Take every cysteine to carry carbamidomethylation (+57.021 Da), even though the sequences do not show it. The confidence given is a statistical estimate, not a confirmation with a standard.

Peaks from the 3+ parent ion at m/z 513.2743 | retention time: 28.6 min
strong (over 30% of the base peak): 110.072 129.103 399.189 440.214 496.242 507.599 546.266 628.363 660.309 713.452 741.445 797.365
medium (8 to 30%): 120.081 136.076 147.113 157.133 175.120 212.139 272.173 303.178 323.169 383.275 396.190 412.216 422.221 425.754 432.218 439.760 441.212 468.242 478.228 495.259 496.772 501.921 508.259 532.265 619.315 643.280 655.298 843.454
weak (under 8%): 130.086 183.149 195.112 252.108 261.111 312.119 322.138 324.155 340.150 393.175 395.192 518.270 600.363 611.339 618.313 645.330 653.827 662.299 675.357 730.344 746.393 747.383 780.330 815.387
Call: RILMNLHNNEAGR (0.99)
Modifications: none; Formula: C63H108N24O19S; Calculated mass: 1536.7943 Da; Share of listed intensity explained: 55%; Species: Homo sapiens; Neutral mass: 1536.801 Da
Assigned peaks: 660.309: y6+; 110.072: imm. H; 741.445: b6+; 628.363: b5+; 713.452: a6+; 507.599: p-NH3+++; 546.266: y5+; 399.189: y7++; 797.365: y7+; 175.120: y1+; 643.280: y6-NH3+; 303.178: y3+; 439.760: b7++; 383.275: b3+; 432.218: y4+; 496.772: b8++; 322.138: y6-NH3++; 252.108: internal HN; 618.313: b10++; 780.330: y7-NH3+; 611.339: b5-NH3+; 653.827: b11++; 645.330: b11-NH3++; 600.363: a5+

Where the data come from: The sample was sourced from Homo sapiens. How were the ions fragmented? By HCD.